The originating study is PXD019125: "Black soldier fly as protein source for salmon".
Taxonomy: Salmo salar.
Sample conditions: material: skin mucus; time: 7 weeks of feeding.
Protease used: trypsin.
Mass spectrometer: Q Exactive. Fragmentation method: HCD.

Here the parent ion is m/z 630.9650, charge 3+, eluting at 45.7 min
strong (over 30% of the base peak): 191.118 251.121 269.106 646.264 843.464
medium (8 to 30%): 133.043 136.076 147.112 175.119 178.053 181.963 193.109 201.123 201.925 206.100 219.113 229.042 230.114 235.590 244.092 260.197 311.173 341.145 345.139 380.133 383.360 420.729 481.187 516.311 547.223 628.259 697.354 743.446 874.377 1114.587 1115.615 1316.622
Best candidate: HMETFLDC[+57.0215]NLNELVR - 0.90
Molecular formula: C80H127N23O26S2 | Intensity explained: 34% | Backbone bonds with an ion: 6 of 14 | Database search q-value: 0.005 | Residues the ladder does not order: H1-M2, E3-F5, L6-D7, C8-N9, L10-N11, E12-V14
Fragment assignments:
| m/z | ion |
|---|---|
| 269.106 | b2 |
| 646.264 | b5 |
| 175.119 | y1 |
| 516.311 | y4 |
| 628.259 | b5-H2O |
| 874.377 | b7 |
| 743.446 | y6 |
| 420.729 | y7-NH3++ |
| 380.133 | b3-H2O |
| 481.187 | b4-H2O |
| 133.043 | Imm-C(cam) |